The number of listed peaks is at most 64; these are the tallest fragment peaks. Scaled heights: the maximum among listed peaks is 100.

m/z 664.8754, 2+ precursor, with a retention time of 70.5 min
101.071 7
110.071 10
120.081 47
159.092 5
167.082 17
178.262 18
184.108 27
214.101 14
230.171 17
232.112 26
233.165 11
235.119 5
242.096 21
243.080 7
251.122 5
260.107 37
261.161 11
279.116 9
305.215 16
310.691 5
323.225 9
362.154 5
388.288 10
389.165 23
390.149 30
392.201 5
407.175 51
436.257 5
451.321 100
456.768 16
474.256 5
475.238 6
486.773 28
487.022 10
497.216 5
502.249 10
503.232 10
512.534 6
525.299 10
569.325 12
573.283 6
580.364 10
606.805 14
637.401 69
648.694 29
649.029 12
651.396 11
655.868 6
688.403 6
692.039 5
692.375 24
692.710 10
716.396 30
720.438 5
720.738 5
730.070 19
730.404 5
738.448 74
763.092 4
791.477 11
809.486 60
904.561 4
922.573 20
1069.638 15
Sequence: QMFLATWK[+304.2071] - almost certain, 99%
PTMs: a TMTpro tag on K8 | Elemental formula: C57[13C]7H98N12[15N]2O14S | Calculated monoisotopic mass: 1327.7283 Da | Precursor error: +6.0 ppm | Intensity explained: 62% | Taxon: Mus musculus | Neutral mass: 1327.736 Da | Stretches of unproven order: Q1-M2
Annotated peaks: a1 (101.071), imm F (120.081), imm W (159.092), a2 (232.112), int. FL-28 (233.165), b2-18 (242.096), b2-17 (243.080), int. MF-28 (251.122), b2 (260.107), int. FL (261.161), int. MF (279.116), intact tag (305.215), b3-18 (389.165), b3-17 (390.149), int. MFL (392.201), b3 (407.175), y1 (451.321), b4-18 (502.249), b4-17 (503.232), b5-18 (573.283), y2 (637.401), prec-18^2 (655.868), y3-18 (720.438), y3 (738.448), y4-18 (791.477), y4 (809.486), y5-18 (904.561), y5 (922.573), y6 (1069.638)

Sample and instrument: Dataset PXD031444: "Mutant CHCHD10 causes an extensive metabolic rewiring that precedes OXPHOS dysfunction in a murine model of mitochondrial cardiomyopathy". The material is from Mus musculus. Sample details: material: heart. Digestion was done with trypsin. The fragmentation method was HCD, and the measurements were made on Orbitrap Fusion Lumos.